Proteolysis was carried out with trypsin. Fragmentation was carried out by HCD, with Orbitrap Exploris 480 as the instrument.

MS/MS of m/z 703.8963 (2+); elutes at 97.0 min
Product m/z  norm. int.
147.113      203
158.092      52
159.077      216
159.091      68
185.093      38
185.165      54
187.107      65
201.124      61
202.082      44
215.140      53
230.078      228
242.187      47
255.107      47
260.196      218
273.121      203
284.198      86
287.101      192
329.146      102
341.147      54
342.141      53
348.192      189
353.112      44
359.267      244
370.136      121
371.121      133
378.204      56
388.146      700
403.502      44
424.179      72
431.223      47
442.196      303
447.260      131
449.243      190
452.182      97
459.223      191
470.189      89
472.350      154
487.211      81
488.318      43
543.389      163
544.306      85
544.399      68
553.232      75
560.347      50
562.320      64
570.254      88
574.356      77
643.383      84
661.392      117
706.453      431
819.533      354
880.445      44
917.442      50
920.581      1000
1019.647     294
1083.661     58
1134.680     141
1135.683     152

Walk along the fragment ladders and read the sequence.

Precursor record: m/z 703.8963 | charge 2+ | neutral mass 1405.778 Da.

y-ion ladder, read starting at the C-terminus, from H2O plus a proton (19.018):
y1 147.113: +128.095 = K
y2 260.196: +113.083 = L/I
y3 359.267: +99.071 = V
y4 472.350: +113.083 = L/I
y5 543.389: +71.039 = A
y6 706.453: +163.064 = Y
y7 819.533: +113.080 = L/I
y8 920.581: +101.048 = T
y9 1019.647: +99.066 = V
y10 1134.680: +115.033 = D
From the final y ion to the whole peptide (MH+): 272.11 = unidentified residues

b ladder, starting at 1.007 for a proton, read from the N-terminus:
b2 159.077: +158.070 = tentatively A + S, or G + T, order unknown
b3 273.121: +114.044 = N
b4 388.146: +115.025 = D
b5 487.211: +99.065 = V

Reading, N- to C-terminus: {158.070}NDVTLYALVLK (unresolved stretches are given as masses). L is written for L/I.

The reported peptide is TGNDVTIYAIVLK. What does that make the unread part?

TG accounts for the 158.070 gap (calc. 158.069).
The peptide's calculated mass is 1405.782 Da.

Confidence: 0.99
Peak identities: y1+ +K = 147.113, y2+ +L = 260.196, y3+ +V = 359.267, y4+ +I = 472.350, y5+ +A = 543.389, y6+ +Y = 706.453, y7+ +I = 819.533, y8+ +T = 920.581, y9+ +V = 1019.647, y10+ +D = 1134.680, b2+ +TG = 159.077, b3+ +N = 273.121, b4+ +D = 388.146, b5+ +V = 487.211, y2-H2O+ = 242.187, b3-H2O+ = 255.107, b4-H2O+ = 370.136, b4-NH3+ = 371.121, b5-NH3+ = 470.189, b6-H2O+ = 570.254, b9-H2O+ = 917.442, a5+ = 459.223, internal VT = 201.124, internal ND-CO = 202.082, internal TI = 215.140, internal ND = 230.078, internal AIV = 284.198, internal GND = 287.101, internal NDV = 329.146, internal IYA = 348.192, internal TIY = 378.204, internal YAIV = 447.260, internal TIYA = 449.243, y10+ isotope = 1135.683